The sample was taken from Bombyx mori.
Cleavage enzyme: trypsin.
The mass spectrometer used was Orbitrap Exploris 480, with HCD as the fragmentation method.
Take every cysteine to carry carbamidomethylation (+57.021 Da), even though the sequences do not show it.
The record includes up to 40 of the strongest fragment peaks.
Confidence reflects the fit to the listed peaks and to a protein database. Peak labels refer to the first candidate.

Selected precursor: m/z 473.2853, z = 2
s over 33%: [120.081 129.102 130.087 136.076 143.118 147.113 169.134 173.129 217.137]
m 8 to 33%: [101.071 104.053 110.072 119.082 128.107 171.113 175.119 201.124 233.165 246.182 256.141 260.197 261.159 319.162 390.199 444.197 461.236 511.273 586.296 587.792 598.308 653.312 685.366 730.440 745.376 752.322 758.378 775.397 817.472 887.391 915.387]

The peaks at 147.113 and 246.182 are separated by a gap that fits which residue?
The gap is 99.069, which matches valine (V), residue mass 99.068.

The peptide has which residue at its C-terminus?
K, that is, lysine.

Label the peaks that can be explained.
129.102: y1-H2O, 130.087: y1-NH3, 147.113: y1, 246.182: y2, 730.440: y6, 817.472: y7

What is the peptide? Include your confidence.
KSLEIEVK, 98%

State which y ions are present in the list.
y1, y2, y6 and y7.